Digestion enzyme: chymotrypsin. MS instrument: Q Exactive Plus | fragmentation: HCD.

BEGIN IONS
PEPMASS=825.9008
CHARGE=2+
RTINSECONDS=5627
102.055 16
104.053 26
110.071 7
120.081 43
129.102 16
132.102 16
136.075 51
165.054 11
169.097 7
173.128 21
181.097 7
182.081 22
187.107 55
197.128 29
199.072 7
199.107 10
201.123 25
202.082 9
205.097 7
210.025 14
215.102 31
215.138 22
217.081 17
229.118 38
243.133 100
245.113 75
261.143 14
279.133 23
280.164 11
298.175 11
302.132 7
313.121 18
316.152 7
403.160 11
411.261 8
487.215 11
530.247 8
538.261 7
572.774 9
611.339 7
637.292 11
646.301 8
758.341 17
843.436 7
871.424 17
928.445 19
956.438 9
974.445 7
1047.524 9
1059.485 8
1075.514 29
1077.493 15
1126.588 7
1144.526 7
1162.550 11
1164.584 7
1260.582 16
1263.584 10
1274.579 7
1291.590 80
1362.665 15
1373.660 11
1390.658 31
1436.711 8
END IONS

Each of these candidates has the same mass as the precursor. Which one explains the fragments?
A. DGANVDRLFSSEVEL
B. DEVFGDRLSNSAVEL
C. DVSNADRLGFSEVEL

Option C, DVSNADRLGFSEVEL.

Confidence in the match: 99%
Interpreted peaks: 243.133 = y2-H2O | 1291.590 = b12 | 187.107 = a2 | 120.081 = imm(F) | 229.118 = internal EV | 215.102 = b2 | 1390.658 = b13 | 1075.514 = b10 | 201.123 = internal EV-CO | 928.445 = b9 | 217.081 = internal SE | 758.341 = b7 | 871.424 = b8 | 132.102 = y1 | 102.055 = imm(E) | 1362.665 = a13 | 261.143 = y2 | 637.292 = b12-H2O^2 | 1162.550 = b11 | 487.215 = b5 | 572.774 = b11-H2O^2 | 1047.524 = a10 | 202.082 = internal SN | 1436.711 = y13 | 646.301 = b12^2 | 316.152 = internal SEV | 199.072 = internal SE-H2O | 843.436 = a8 | 1164.584 = y10 | 302.132 = b3 | 205.097 = internal GF | 1144.526 = b11-H2O | 538.261 = b10^2